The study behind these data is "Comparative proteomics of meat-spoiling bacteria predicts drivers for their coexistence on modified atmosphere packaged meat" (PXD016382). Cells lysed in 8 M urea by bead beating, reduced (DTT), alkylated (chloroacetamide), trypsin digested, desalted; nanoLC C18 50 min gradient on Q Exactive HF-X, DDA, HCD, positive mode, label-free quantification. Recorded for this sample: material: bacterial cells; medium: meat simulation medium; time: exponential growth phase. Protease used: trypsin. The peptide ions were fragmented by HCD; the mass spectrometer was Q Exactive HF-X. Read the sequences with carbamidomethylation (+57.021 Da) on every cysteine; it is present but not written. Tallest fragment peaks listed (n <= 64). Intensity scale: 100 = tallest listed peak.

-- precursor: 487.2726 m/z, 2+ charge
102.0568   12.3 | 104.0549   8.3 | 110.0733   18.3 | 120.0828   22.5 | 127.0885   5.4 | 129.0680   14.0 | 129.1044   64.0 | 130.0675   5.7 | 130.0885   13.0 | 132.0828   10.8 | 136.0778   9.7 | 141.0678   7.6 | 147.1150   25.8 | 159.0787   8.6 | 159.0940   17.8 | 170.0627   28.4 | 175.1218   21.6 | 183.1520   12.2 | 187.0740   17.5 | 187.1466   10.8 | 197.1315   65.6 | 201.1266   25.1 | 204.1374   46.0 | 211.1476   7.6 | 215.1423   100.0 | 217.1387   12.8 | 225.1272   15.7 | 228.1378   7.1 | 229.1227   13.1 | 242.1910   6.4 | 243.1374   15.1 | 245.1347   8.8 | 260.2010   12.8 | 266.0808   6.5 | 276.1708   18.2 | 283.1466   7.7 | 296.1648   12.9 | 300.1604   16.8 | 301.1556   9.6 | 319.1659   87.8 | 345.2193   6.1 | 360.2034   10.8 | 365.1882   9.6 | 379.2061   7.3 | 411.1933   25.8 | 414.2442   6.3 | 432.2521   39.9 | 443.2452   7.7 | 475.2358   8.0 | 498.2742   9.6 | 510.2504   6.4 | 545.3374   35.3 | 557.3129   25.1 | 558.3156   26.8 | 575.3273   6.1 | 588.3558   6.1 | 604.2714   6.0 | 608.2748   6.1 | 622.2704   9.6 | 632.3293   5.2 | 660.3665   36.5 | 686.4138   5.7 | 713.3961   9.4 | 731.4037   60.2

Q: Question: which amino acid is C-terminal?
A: The residue is lysine (K).

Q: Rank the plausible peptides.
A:
1. EIADLLN(deam)GK	99%

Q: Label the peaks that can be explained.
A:
147.1150	y1
204.1374	y2
319.1659	y3
432.2521	y4
545.3374	y5
660.3665	y6
731.4037	y7
243.1374	b2
129.1044	y1-H2O
130.0885	y1-NH3
301.1556	y3-H2O
414.2442	y4-H2O
713.3961	y7-H2O
225.1272	b2-H2O
296.1648	b3-H2O
411.1933	b4-H2O
102.0568	a1
215.1423	a2
159.0787	int(AD-CO)
187.0740	int(AD)
201.1266	int(DL-CO)
229.1227	int(DL)
300.1604	int(IAD)

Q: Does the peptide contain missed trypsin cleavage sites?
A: No.

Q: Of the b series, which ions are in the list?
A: b2.

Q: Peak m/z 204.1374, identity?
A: The peak at m/z 204.1374 belongs to y2, i.e. the last 2 residues (GK), charge 1+.

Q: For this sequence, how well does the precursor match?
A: That is an error of +18.3 ppm, since the calculated m/z is 487.2637.